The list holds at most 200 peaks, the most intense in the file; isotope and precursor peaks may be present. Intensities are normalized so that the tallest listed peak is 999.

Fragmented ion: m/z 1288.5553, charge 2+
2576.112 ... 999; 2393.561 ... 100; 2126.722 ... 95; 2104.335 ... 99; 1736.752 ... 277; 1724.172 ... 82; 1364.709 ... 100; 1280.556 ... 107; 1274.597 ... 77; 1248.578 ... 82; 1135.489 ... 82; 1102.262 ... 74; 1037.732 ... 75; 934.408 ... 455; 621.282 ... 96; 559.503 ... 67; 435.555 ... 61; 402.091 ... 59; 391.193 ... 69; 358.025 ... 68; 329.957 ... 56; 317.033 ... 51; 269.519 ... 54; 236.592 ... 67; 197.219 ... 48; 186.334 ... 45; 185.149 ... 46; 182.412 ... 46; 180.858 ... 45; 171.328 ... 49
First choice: GPNYTSGYGTNSELSNPSETESER
P(correct): 90%
Monoisotopic mass: 2575.0946 Da
Precursor error: +0.5 ppm
Share of listed intensity explained: 29%
Bonds covered: 6 of 23
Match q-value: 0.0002
Taxon: Mus musculus
Assigned peaks:
y3	391.193
y5	621.282
y8	934.408
y10	1135.489
y11	1248.578
y16	1736.752

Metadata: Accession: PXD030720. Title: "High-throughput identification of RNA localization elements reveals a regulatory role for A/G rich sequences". Sample origin: Mus musculus. Conditions of this sample: material: RNA pull-down eluate from differentiated neuronal cell lysate; extract: desthiobiotinylated RNA affinity purification. For digestion, trypsin was used. Which instrument? Q Exactive HF. Processing: isotope clusters collapsed and converted to charge 1; other peaks left as measured.